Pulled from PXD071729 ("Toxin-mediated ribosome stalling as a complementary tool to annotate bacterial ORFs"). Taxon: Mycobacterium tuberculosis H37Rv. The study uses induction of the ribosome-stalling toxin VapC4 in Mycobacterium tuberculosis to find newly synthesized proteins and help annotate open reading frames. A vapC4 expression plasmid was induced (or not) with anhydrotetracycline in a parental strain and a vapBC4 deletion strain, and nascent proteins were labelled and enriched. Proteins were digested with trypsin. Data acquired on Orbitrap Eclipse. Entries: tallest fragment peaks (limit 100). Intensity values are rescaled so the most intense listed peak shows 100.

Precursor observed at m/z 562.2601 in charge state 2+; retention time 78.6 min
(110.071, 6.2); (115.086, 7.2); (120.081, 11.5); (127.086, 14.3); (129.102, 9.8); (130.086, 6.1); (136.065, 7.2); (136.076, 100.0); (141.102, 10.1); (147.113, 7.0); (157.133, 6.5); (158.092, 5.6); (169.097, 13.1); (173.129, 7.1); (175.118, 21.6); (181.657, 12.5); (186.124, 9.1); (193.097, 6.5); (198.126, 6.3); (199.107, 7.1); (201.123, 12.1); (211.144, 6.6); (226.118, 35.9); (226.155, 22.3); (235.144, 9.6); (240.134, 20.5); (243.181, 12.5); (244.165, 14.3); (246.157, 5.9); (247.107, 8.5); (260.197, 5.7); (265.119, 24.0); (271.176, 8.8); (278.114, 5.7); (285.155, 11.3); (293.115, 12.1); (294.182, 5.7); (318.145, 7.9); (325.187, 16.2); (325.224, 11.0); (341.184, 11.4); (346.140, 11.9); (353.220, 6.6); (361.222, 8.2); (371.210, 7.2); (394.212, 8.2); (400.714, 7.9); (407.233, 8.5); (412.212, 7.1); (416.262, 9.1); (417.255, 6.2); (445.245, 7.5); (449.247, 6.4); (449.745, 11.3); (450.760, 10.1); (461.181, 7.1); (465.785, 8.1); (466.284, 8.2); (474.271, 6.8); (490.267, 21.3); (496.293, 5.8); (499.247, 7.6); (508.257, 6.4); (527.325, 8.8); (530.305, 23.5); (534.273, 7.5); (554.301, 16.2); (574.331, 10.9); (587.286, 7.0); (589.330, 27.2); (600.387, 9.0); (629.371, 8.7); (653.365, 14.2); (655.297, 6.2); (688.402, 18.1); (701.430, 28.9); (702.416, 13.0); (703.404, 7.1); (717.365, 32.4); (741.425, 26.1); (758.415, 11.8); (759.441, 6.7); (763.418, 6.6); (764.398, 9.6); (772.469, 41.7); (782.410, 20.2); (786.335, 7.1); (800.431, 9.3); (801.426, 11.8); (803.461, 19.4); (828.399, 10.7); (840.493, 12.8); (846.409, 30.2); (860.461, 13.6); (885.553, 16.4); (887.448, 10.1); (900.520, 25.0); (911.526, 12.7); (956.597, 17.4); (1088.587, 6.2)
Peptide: GGYEYFM(+15.99)LK (prob. 99%)
Mods: oxidation on M7
Formula: C53H74N10O15S
Theoretical neutral mass: 1122.5056 Da
Precursor mass error: +0.1 ppm
Matched intensity: 21%
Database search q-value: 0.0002
Protein: Glutamine--fructose-6-phosphate aminotransferase [isomerizing] (glmS, P9WN49)
Residues: 259-267
Protein's organism: Mycobacterium tuberculosis
Observed mass: 1122.506 Da
Peak assignments: Imm-Y (136.076), y5 (717.365), y6 (846.409), y6-CH4SO (782.410), y4 (554.301), y5-CH4SO (653.365), Imm-F (120.081), y6-H2O (828.399), y1-H2O (129.102), y3 (407.233), y1 (147.113), y1-NH3 (130.086), b3 (278.114), y2 (260.197)
Further peaks fit a co-eluting peptide: APAIATGLALAR, charge 2, m/z 562.84; its peaks: b2 (169.097), y1 (175.118), b3 (240.134), y2 (246.157), b4 (353.220), y6 (600.387), y7 (701.430), y8 (772.469), y9 (885.553)